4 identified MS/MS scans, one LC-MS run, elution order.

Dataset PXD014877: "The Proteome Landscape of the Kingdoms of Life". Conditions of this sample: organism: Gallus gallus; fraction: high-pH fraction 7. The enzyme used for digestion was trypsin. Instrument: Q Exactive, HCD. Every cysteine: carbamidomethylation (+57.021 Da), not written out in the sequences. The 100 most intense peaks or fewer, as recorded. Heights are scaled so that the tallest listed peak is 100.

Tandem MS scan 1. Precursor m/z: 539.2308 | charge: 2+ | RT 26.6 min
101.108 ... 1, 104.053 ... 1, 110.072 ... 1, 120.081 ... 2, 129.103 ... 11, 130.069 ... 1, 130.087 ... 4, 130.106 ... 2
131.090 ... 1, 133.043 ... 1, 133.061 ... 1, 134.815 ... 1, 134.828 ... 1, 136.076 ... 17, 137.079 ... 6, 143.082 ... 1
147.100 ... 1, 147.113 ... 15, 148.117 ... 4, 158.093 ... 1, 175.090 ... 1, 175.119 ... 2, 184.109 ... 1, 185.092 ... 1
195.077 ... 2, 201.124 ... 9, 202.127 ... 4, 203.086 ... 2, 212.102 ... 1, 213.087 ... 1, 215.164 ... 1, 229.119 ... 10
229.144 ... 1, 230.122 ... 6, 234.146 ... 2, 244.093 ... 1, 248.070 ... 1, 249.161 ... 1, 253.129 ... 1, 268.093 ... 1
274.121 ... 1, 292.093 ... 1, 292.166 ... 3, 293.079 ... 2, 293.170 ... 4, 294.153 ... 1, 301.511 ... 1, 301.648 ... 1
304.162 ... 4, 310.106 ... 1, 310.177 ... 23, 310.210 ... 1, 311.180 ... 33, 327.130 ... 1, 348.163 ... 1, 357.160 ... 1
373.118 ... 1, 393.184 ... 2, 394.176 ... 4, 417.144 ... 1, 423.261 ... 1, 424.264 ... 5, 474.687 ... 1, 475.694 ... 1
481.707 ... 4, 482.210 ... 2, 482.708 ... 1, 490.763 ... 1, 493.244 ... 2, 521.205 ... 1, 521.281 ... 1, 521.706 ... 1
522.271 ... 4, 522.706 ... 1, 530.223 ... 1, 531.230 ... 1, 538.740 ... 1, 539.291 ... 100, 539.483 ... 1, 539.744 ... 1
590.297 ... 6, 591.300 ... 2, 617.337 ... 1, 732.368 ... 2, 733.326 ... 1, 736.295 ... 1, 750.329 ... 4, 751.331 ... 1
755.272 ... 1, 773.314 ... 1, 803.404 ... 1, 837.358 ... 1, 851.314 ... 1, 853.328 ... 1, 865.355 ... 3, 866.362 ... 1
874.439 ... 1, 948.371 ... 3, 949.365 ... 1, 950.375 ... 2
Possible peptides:
  NPDCPVCSK at M+1: 99%
Share of listed intensity explained: 21%; Observed mass: 1076.447 Da (M+1 peak); Residues whose order the peaks leave open: none
Peak labels:
147.11	y(1)
234.15	y(2)
394.18	y(3)
493.24	y(4)
590.30	y(5)
750.33	y(6)
865.36	y(7)
481.71	y(8)++
212.10	b(2)
327.13	b(3)
129.10	y(1)-H2O
130.09	y(1)-NH3
195.08	b(2)-NH3
310.11	b(3)-NH3
184.11	a(2)
357.16	int. CPV
373.12	int. PDC
101.11	imm K
133.04	imm C(cam)
130.11	y(1)-H2O M+1
131.09	y(1)-NH3 M+1
148.12	y(1) M+1
482.21	y(8)++ M+1
482.71	y(8)++ M+2
591.30	y(5) M+1
751.33	y(6) M+1
866.36	y(7) M+1

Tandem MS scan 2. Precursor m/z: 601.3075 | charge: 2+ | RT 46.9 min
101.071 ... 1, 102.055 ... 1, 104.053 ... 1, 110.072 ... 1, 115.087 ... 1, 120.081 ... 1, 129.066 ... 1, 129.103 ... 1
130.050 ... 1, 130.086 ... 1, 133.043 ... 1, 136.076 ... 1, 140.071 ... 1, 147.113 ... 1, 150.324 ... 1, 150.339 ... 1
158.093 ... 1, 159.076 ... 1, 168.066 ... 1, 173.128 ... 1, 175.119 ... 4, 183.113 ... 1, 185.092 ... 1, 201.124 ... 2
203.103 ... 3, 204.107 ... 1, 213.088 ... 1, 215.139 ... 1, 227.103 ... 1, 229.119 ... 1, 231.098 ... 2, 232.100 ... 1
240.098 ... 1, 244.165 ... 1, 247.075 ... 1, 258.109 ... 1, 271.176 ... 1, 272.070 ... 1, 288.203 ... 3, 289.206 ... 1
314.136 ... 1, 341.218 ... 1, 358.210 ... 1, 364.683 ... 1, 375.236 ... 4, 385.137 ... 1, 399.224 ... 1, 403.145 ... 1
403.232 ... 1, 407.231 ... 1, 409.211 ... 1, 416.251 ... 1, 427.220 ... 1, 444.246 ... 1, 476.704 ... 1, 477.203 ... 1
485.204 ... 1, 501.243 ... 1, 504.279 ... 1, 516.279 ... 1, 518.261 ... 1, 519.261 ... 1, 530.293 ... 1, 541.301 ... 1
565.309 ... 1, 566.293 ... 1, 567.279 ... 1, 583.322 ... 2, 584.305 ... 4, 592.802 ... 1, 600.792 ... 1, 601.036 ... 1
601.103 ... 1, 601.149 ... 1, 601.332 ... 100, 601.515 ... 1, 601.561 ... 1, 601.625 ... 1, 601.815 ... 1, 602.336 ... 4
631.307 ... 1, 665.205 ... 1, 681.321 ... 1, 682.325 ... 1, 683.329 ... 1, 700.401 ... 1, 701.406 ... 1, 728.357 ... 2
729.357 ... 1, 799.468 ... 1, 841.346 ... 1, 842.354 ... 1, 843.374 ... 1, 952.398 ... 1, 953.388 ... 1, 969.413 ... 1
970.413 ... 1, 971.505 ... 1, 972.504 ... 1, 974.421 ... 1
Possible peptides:
  TEGN(deam)VVANPATK: 99%
Share of listed intensity explained: 10%; Observed mass: 1200.600 Da; Residues whose order the peaks leave open: T1-E2, G3-N4, V6-A7, P9-T11
Peak labels:
147.11	y(1)
416.25	y(4)
530.29	y(5)
700.40	y(7)
799.47	y(8)
231.10	b(2)
403.15	b(4)
129.10	y(1)-H2O
130.09	y(1)-NH3
399.22	y(4)-NH3
583.32	y(6)-H2O
584.31	y(6)-NH3
213.09	b(2)-H2O
385.14	b(4)-H2O
203.10	a(2)
102.06	imm E
204.11	a(2) M+1
232.10	b(2) M+1
701.41	y(7) M+1

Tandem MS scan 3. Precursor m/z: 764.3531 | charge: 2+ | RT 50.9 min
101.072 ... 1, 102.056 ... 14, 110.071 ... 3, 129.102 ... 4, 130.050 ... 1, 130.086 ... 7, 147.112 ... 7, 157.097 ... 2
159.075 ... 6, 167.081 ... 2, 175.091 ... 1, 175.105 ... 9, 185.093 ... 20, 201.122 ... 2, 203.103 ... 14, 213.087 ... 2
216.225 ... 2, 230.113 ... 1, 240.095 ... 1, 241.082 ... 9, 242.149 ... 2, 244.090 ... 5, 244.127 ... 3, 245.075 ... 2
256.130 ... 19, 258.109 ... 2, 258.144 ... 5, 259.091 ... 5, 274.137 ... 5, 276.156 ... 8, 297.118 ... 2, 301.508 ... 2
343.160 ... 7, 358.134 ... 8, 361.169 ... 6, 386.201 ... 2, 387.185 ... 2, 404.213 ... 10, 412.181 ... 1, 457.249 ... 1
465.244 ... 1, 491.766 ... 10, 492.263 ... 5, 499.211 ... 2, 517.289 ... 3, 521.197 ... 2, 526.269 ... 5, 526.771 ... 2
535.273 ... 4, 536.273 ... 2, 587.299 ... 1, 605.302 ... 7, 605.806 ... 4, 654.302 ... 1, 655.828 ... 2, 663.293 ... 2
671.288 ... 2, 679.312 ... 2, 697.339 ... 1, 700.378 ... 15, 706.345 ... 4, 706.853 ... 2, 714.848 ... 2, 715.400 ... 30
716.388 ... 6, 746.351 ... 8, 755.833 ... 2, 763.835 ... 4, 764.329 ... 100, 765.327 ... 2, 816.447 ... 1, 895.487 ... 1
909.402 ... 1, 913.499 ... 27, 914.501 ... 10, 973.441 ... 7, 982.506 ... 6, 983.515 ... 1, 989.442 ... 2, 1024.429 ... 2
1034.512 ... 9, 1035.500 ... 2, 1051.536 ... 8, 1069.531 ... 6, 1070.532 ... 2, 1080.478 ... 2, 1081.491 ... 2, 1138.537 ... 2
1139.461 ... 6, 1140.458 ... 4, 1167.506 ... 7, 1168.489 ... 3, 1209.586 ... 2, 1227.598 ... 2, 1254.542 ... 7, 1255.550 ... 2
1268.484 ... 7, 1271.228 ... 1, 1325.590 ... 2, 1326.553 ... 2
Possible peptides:
  TTASSS(ph)PTPTLQEK: 99%
Share of listed intensity explained: 50%; Observed mass: 1526.692 Da; Residues whose order the peaks leave open: P9-T10
Peak labels:
147.11	y(1)
276.16	y(2)
404.21	y(3)
517.29	y(4)
715.40	y(6)
816.45	y(7)
913.50	y(8)
457.25	y(8)++
1080.48	y(9)
1167.51	y(10)
1254.54	y(11)
1325.59	y(12)
663.29	y(12)++
203.10	b(2)
274.14	b(3)
361.17	b(4)
129.10	y(1)-H2O
130.09	y(1)-NH3
258.14	y(2)-H2O
386.20	y(3)-H2O
387.19	y(3)-NH3
895.49	y(8)-H2O
982.51	y(9)-H3PO4
491.77	y(9)-H3PO4++
1069.53	y(10)-H3PO4
535.27	y(10)-H3PO4++
1227.60	y(12)-H3PO4
654.30	y(12)-H2O++
185.09	b(2)-H2O
256.13	b(3)-H2O
343.16	b(4)-H2O
175.11	a(2)
755.83	p-NH3++
159.08	int. AS
230.11	int. QE-CO
240.10	int. QE-H2O
242.15	int. LQ
258.11	int. QE
101.07	imm Q
102.06	imm E
492.26	y(9)-H3PO4++ M+1
914.50	y(8) M+1
983.52	y(9)-H3PO4 M+1
1070.53	y(10)-H3PO4 M+1
1255.55	y(11) M+1

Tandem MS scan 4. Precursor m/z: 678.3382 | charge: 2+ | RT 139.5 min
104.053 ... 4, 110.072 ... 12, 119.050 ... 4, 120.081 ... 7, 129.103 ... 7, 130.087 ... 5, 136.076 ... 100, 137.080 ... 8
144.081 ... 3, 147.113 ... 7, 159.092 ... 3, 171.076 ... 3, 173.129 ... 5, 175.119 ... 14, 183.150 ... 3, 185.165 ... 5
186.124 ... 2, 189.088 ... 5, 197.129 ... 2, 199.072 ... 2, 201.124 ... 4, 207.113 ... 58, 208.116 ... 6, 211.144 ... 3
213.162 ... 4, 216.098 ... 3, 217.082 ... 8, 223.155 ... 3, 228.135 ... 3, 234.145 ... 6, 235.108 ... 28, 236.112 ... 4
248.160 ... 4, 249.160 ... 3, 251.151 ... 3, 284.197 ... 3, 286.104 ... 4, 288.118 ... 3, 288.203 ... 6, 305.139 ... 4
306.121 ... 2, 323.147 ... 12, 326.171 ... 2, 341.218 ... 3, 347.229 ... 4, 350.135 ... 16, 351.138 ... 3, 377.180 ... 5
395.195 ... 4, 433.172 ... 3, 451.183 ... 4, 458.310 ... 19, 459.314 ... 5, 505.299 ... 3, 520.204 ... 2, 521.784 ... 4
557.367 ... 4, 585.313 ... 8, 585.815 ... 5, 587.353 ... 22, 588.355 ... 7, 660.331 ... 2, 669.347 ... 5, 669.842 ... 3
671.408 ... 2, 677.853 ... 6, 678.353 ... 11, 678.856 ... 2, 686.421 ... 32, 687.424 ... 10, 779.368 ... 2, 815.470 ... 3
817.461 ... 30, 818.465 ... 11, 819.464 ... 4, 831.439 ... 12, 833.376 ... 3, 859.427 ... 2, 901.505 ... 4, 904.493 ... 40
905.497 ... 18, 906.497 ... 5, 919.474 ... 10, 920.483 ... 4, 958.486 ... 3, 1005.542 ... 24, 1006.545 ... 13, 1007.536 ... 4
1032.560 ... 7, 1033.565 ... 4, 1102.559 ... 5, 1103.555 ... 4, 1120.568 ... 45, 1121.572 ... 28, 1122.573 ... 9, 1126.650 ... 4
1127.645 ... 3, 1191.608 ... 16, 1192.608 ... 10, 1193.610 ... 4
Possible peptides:
  YADTSMVEGLLR at M+1: 99%
Share of listed intensity explained: 71%; Observed mass: 1354.662 Da (M+1 peak); Residues whose order the peaks leave open: G9-L10
Peak labels:
175.12	y(1)
288.20	y(2)
458.31	y(4)
587.35	y(5)
686.42	y(6)
817.46	y(7)
904.49	y(8)
1005.54	y(9)
1120.57	y(10)
1191.61	y(11)
235.11	b(2)
350.14	b(3)
451.18	b(4)
1102.56	y(10)-H2O
433.17	b(4)-H2O
520.20	b(5)-H2O
207.11	a(2)
171.08	int. TS-H2O
189.09	int. TS
199.07	int. DT-H2O
217.08	int. DT
284.20	int. GLL
288.12	int. ADT
104.05	imm M
136.08	imm Y
137.08	imm Y M+1
208.12	a(2) M+1
236.11	b(2) M+1
351.14	b(3) M+1
459.31	y(4) M+1
588.36	y(5) M+1
687.42	y(6) M+1
818.47	y(7) M+1
819.46	y(7) M+2
905.50	y(8) M+1
906.50	y(8) M+2
1006.55	y(9) M+1
1103.56	y(10)-H2O M+1
1121.57	y(10) M+1
1122.57	y(10) M+2
1192.61	y(11) M+1
1193.61	y(11) M+2